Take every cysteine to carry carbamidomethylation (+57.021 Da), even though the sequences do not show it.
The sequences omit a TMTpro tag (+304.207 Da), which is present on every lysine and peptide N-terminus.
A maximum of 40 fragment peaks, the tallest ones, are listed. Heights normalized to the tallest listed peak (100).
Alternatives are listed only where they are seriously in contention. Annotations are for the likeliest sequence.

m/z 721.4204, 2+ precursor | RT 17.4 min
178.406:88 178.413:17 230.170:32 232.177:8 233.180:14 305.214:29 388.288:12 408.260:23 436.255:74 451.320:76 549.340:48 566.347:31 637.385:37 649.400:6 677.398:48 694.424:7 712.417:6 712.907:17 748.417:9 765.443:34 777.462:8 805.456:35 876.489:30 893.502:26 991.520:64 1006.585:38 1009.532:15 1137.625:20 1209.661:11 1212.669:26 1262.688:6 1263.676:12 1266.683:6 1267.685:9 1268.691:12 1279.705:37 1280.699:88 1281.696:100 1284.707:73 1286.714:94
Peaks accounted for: 451.320 (y1), 436.255 (b1), 991.520 (b6), 549.340 (b2), 677.398 (b3), 1006.585 (y6), 637.385 (y3), 805.456 (b4), 765.443 (y4), 566.347 (y2), 876.489 (b5), 305.214 (intact tag), 893.502 (y5), 408.260 (a1), 712.907 (p-NH3^2), 748.417 (y4-NH3), 777.462 (a4), 712.417 (p-H2O^2), 649.400 (a3)
First choice: MLQQADK (prob. 0.99)
Mods: only the fixed ones
Elemental formula: C50[13C]14H110N12[15N]4O18S
Calculated monoisotopic mass: 1440.8256 Da
Mass error: +0.5 ppm
Explained intensity: 48%
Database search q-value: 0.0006
Source protein: Plastin-3 (PLS3, P13797)
Protein positions: 340-346
Protein's organism: Homo sapiens
Cleavage: one end was not made by the enzyme

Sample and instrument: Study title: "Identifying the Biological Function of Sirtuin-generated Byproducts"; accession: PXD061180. Material from Homo sapiens was analysed. Recorded for this sample: strain: HCT116; material: cell lysate; extract: soluble fraction after 48-58 °C heat gradient; multiplexed treatments: water control, O-acetyl-ADP-ribose, ADP-ribose, nicotinamide, NAD, AMP (1 mM each). Enzyme: trypsin. The spectra come from Orbitrap Fusion Lumos, and fragmentation was by HCD.